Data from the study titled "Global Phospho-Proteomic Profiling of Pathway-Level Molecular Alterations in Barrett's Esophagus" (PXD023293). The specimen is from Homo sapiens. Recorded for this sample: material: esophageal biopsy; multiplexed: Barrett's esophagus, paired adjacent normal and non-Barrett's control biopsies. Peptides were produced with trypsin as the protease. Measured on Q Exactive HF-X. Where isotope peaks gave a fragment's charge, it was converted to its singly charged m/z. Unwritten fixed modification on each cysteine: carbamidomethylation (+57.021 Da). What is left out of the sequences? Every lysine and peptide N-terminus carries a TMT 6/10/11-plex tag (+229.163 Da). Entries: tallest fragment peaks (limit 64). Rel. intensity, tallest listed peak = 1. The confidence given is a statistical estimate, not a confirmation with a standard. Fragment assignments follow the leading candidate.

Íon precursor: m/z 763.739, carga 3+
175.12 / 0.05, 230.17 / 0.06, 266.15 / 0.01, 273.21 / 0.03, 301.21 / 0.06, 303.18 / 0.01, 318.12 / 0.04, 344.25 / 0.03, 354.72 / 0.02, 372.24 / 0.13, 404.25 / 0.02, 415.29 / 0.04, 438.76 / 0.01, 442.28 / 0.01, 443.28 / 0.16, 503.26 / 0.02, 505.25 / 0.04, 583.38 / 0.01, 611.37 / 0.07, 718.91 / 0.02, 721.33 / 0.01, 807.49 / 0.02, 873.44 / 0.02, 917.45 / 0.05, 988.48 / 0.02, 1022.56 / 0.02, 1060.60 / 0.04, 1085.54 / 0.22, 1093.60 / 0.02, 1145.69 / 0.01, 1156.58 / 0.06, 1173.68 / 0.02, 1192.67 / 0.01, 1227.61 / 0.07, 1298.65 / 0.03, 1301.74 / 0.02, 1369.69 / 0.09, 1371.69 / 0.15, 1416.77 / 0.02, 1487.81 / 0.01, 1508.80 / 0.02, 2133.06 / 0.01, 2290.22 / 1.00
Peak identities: y1 175.12; whole tag 230.17; y2 303.18; y4 503.26; y8 873.44; b5 1060.60; a6 1145.69; b6 1173.68; b7 1301.74; b8 1416.77; b9 1487.81
Best match: KQCANLQN(deam)AIADAEQR
Confidence in the match: probable
Theoretical neutral mass: 2288.1949 Da
Bonds covered: 8 of 15
Protein match: Keratin, type II cytoskeletal 5 (KRT5, P13647)
Location: 405-420
Species: Homo sapiens